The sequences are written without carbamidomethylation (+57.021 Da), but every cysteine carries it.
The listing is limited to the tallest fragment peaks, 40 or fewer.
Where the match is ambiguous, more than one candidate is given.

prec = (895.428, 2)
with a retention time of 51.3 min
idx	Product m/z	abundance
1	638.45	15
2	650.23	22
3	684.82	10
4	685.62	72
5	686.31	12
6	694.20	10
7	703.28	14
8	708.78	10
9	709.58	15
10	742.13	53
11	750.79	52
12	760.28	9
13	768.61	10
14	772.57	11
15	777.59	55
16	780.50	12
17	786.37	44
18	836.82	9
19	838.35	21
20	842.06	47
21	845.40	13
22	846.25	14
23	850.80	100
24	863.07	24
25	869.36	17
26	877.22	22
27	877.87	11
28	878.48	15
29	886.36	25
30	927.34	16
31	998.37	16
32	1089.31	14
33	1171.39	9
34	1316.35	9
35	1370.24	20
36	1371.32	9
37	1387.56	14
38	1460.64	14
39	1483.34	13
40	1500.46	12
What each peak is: 927.34 is y9, 1460.64 is y13, 703.28 is b6, 1089.31 is b9 +CPE, 1387.56 is b12 +KVA, 694.20 is b12++, 750.79 is b13++ +L, 786.37 is b14++ +A, 850.80 is b15++ +E, 846.25 is b7-NH3, 886.36 is precursor-H2O++
Top hit: QSNPEFCPEKVALAEA (0.99)
Mods: only the fixed ones | Elemental formula: C77H120N20O27S | Backbone bonds with an ion: 8 of 15 | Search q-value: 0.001 | Protein match: Transmembrane protein 248 (TMEM248, Q9NWD8) | Taxon: Homo sapiens

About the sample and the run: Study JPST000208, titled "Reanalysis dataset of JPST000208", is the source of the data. Taxon: Homo sapiens. Recorded for this sample: material: cultured cells; health: colorectal cancer; mixed cell lines: SW480 (non-metastatic) and SW620 (metastatic). Cleavage enzyme: trypsin. Acquired on LTQ Orbitrap Velos. Low-resolution MS/MS; allow 0.5 m/z on fragment masses.